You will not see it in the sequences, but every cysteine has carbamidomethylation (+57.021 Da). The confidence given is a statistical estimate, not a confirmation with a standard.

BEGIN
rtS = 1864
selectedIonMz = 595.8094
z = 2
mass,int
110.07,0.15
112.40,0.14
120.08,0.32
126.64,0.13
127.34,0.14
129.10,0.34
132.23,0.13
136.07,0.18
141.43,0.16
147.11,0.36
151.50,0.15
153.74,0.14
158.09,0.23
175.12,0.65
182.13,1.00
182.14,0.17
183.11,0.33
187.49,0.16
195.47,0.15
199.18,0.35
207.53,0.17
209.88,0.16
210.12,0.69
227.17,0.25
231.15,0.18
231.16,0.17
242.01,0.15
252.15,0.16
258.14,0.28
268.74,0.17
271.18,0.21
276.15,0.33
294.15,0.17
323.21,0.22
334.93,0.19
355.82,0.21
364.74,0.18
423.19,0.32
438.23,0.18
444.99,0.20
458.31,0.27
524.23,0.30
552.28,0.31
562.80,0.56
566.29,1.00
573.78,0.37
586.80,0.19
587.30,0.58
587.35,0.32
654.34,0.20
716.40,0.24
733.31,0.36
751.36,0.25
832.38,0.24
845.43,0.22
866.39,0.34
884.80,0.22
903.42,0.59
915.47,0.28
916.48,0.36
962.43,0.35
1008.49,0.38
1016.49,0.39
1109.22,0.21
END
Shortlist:
* (+26.02)-RYEEEVALR, moderate
Assignments: 136.07 Imm-Y, 158.09 y(1)-NH3, 175.12 y(1), 271.18 y(2)-NH3, 458.31 y(4), 586.80 precursor-H2O++, 587.30 precursor-NH3++, 587.35 y(5), 716.40 y(6), 733.31 b(5), 832.38 b(6), 845.43 y(7), 903.42 b(7), 1008.49 y(8), 1016.49 b(8)

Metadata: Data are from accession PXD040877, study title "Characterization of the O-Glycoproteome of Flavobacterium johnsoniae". The sample was obtained from Flavobacterium johnsoniae UW101. Recorded for this sample: strain: UW101; extract: SDS-PAGE gel bands, trypsin digest. Digestion protease: trypsin. Instrument | Orbitrap Fusion Lumos.